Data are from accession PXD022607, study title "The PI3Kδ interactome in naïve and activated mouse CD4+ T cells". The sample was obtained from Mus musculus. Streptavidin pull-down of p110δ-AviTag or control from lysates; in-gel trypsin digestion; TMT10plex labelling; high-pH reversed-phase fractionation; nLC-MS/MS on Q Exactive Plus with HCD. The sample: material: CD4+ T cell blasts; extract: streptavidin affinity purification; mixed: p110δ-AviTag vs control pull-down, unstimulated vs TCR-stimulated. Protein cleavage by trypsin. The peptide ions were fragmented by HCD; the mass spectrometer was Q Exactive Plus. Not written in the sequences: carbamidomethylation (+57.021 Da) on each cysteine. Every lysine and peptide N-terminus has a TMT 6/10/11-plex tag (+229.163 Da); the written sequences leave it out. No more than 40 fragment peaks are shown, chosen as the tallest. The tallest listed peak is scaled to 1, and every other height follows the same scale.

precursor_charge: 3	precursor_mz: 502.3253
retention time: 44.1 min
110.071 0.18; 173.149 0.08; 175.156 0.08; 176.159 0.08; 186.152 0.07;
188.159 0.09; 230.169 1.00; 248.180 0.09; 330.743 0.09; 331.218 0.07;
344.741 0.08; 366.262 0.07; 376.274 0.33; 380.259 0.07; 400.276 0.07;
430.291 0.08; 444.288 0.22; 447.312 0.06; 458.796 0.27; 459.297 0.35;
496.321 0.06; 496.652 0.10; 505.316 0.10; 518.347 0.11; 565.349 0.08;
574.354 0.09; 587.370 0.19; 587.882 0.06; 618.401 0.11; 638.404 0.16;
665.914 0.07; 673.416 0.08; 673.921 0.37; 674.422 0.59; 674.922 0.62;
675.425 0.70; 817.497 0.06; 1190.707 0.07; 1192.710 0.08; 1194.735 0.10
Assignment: TKAQLEK (0.99)
Modified residues: only the fixed ones
Elemental formula: C59[13C]12H124N13[15N]3O18
Calculated monoisotopic mass: 1503.9593 Da
Explained intensity: 32%
Cleavages seen: 6 of 6
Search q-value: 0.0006
Source protein: U4/U6 small nuclear ribonucleoprotein Prp3 (Prpf3, Q922U1)
Protein's organism: Mus musculus
Neutral mass: 1503.954 Da
Order not fixed by the main ion series: none
Peak assignments:
110.071 0.18 ?; 173.149 0.08 ?; 175.156 0.08 ?; 176.159 0.08 ?; 186.152 0.07 ?;
188.159 0.09 ?; 230.169 1.00 intact tag; 248.180 0.09 ?; 330.743 0.09 ?; 331.218 0.07 b1;
344.741 0.08 b2++; 366.262 0.07 ?; 376.274 0.33 y1; 380.259 0.07 b3++; 400.276 0.07 ?;
430.291 0.08 ?; 444.288 0.22 b4++; 447.312 0.06 ?; 458.796 0.27 ?; 459.297 0.35 ?;
496.321 0.06 parent-H2O+++; 496.652 0.10 parent-NH3+++; 505.316 0.10 y2; 518.347 0.11 ?; 565.349 0.08 b6++;
574.354 0.09 ?; 587.370 0.19 ?; 587.882 0.06 y6++; 618.401 0.11 y3; 638.404 0.16 ?;
665.914 0.07 ?; 673.416 0.08 ?; 673.921 0.37 ?; 674.422 0.59 ?; 674.922 0.62 ?;
675.425 0.70 ?; 817.497 0.06 y5; 1190.707 0.07 ?; 1192.710 0.08 ?; 1194.735 0.10 ?